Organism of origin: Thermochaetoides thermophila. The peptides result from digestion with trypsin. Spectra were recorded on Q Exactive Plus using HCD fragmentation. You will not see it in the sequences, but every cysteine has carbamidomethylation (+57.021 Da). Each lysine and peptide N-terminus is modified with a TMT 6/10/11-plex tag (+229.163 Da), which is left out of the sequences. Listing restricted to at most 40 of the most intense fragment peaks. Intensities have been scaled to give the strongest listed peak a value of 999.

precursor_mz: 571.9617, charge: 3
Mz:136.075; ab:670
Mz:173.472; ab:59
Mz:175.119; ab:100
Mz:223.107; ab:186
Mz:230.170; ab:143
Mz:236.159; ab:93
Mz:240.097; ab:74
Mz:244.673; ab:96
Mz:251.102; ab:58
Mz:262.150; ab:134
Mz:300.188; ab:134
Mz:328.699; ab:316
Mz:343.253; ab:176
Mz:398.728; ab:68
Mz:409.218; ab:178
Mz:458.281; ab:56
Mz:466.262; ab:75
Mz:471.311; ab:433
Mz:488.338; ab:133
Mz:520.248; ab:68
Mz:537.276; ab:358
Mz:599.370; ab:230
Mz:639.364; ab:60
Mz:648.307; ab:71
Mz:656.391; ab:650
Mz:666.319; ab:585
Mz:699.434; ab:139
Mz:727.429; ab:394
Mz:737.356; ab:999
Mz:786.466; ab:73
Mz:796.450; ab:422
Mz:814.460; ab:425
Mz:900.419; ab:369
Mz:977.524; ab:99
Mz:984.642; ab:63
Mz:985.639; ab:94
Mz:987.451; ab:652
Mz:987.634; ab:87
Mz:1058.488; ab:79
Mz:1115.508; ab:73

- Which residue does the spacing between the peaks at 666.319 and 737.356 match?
  The gap is 71.037, which matches alanine (A), residue mass 71.037.

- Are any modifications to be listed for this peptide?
  No reportable modification.

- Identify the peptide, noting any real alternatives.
  LQQGASYAEQFSR (99%)

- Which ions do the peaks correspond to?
  y6: 737.356
immonium Y: 136.075
y8: 987.451
b4: 656.391
y5: 666.319
b2: 471.311
b6: 814.460
b6-H2O: 796.450
b5: 727.429
y7: 900.419
y4: 537.276
b3: 599.370
SY-CO internal: 223.107
y3: 409.218
b1: 343.253
cleaved tag: 230.170
a5: 699.434
y2: 262.150
y1: 175.119
b7: 977.524
y9: 1058.488
a6: 786.466
y10: 1115.508
y5-H2O: 648.307
y4-NH3: 520.248
b4-NH3: 639.364
SY internal: 251.102

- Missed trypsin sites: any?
  None present.

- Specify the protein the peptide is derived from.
  Bys1 family protein (CTHT_0027570, G0S763, Chaetomium thermophilum), residues 48 to 60.